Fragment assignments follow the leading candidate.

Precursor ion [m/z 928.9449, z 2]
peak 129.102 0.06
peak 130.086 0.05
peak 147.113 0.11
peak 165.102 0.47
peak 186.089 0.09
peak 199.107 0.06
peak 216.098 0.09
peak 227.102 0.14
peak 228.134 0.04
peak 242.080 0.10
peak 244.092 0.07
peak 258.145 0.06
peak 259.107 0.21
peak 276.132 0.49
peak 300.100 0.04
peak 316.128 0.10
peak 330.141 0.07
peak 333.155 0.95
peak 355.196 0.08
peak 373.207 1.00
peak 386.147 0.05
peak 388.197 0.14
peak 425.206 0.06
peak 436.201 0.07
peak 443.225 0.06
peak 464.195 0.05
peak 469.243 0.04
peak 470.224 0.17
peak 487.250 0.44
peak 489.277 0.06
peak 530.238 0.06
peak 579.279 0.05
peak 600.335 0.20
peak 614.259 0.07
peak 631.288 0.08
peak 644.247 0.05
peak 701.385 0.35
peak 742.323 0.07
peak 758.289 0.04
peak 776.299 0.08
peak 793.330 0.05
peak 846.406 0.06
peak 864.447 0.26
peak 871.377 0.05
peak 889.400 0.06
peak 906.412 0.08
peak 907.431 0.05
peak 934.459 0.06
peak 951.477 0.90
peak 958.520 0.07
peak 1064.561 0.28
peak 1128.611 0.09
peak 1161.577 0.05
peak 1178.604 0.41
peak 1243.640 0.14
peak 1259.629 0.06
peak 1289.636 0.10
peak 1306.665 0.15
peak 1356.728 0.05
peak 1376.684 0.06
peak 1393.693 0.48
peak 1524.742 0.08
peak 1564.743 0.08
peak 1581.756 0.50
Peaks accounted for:
| m/z | ion |
|---|---|
| 147.11 | y1 |
| 373.21 | y3 |
| 487.25 | y4 |
| 600.34 | y5 |
| 701.39 | y6 |
| 864.45 | y7 |
| 951.48 | y8 |
| 1064.56 | y9 |
| 1178.60 | y10 |
| 1306.67 | y11 |
| 1393.69 | y12 |
| 1524.74 | y13 |
| 276.13 | b2 |
| 333.16 | b3 |
| 464.20 | b4 |
| 793.33 | b7 |
| 906.41 | b8 |
| 129.10 | y1-18 |
| 130.09 | y1-17 |
| 258.15 | y2-18 |
| 355.20 | y3-18 |
| 469.24 | y4-18 |
| 470.22 | y4-17 |
| 934.46 | y8-17 |
| 1161.58 | y10-17 |
| 1289.64 | y11-17 |
| 1564.74 | y14-17 |
| 846.41 | y15-18^2 |
| 259.11 | b2-17 |
| 316.13 | b3-17 |
| 776.30 | b7-17 |
| 436.20 | a4 |
| 186.09 | int QG |
| 199.11 | int PE-28 |
| 216.10 | int SQ |
| 227.10 | int PE |
| 228.13 | int NI |
| 330.14 | int SQN |
| 443.23 | int SQNI |
Peptide: FQGMSQNISYTLNPEK (confidence 0.99)
PTMs: none | Matched intensity: 76% | Bond coverage: 13 of 15 | Precursor neutral mass: 1855.875 Da | Order not shown by the fragments: F1-Q2, P14-E15

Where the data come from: The biological source of the sample is Segatella baroniae B14. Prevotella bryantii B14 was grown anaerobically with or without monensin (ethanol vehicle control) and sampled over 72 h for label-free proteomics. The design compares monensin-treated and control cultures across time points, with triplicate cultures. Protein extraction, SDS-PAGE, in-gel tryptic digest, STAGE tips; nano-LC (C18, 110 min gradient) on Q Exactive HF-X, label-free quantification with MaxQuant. Protein digestion was performed with trypsin. The spectra were recorded with HCD fragmentation.